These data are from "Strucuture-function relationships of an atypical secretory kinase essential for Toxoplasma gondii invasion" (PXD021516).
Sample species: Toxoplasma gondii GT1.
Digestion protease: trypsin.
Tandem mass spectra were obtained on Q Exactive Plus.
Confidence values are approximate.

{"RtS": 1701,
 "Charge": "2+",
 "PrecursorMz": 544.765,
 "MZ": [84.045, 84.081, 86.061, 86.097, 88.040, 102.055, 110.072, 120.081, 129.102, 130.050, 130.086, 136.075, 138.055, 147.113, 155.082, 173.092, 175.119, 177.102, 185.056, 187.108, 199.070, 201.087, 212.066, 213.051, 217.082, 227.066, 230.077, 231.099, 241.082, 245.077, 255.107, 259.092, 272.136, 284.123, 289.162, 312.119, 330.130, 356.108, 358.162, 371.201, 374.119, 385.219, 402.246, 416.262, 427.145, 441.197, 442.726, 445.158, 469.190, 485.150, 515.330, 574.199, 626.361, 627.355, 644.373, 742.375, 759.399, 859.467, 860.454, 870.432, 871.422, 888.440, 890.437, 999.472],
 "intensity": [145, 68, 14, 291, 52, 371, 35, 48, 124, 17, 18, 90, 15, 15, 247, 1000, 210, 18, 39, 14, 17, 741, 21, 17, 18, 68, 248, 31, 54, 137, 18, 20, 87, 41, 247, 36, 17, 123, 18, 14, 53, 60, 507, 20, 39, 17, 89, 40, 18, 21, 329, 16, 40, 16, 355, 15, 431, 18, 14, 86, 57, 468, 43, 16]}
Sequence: AEEDEQVLR
Estimated probability: 0.75
Neutral mass: 1087.515 Da
Peak labels:
ion	m/z
imm. E-H2O	84.045
imm. L/I	86.097
imm. D	88.040
imm. E	102.055
a2	173.092
y1	175.119
b2	201.087
internal-ED-CO	217.082
internal-ED-H2O	227.066
internal-EE-CO	231.099
internal-EE-H2O	241.082
internal-ED	245.077
internal-EE	259.092
b3-H2O	312.119
b3	330.130
internal-EED-H2O	356.108
y6-H2O++	371.201
internal-EED	374.119
b4-H2O	427.145
b4	445.158
y4	515.330
b5	574.199
y5-H2O	626.361
y5	644.373
y6-NH3	742.375
y6	759.399
y7-H2O	870.432
y7-NH3	871.422
y7	888.440
y8-H2O	999.472